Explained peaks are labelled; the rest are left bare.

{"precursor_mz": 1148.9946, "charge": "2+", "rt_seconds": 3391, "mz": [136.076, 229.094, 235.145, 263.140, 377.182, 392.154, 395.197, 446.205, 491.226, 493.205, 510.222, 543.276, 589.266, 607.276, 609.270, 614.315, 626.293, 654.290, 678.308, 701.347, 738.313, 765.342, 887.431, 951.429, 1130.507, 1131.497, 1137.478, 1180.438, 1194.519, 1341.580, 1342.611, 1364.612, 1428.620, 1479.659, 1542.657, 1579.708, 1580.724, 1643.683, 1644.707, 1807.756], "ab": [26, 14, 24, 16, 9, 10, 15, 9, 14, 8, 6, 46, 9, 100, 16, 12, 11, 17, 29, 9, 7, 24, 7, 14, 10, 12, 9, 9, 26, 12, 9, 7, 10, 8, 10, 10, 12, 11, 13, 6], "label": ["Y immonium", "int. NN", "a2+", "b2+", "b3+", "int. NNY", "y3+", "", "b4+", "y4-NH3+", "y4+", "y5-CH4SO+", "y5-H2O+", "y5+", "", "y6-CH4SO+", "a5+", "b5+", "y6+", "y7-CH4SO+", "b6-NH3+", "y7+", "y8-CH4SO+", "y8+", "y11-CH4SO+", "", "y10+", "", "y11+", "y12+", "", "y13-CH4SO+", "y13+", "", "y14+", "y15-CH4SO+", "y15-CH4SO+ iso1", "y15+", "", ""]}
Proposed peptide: YVNNYTNSFGGEWSAPDTM[+15.9949]K
Estimated probability: 0.99
Other candidates: nothing close
Modified residues: oxidation on M19
Calculated monoisotopic mass: 2295.9743 Da
Intensity explained: 87%
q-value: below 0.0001
From protein: Tripartite motif-containing protein 29 (TRIM29, Q14134)
Position in protein: 450-469
Protein's organism: Homo sapiens
Neutral mass: 2295.975 Da
Order taken from the database: Y1-V2, G11-E12, T18-K20

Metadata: The sample is from Homo sapiens. Conditions of this sample: material: skin. Peptides were generated by digestion with trypsin. Acquired on Orbitrap Exploris 480 with HCD.